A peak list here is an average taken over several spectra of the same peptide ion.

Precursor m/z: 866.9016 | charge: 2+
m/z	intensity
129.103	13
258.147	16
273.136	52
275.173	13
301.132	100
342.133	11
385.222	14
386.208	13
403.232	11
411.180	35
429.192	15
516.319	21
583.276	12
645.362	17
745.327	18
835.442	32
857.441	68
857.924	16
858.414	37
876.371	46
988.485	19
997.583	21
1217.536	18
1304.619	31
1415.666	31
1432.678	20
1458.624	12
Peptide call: HYQSGTAMPDELQQK, 99%
Mods: none
Formula: C73H113N21O26S
Matched intensity: 83%
Fragment matches: 301.132: b2+, 857.441: y7+, 273.136: a2+, 876.371: b8+, 411.180: b3-H2O+, 1304.619: y12+, 1415.666: y13-NH3+, 516.319: y4+, 1432.678: y13+, 988.485: y8+, 745.327: b7+, 645.362: y5+, 258.147: y2-NH3+, 429.192: b3+, 385.222: y3-H2O+, 129.103: y1-H2O+, 275.173: y2+, 386.208: y3-NH3+, 583.276: internal PDELQ, 1458.624: b13+, 403.232: y3+, 342.133: internal PDE

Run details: The specimen is from Escherichia coli. Precursors were fragmented using HCD.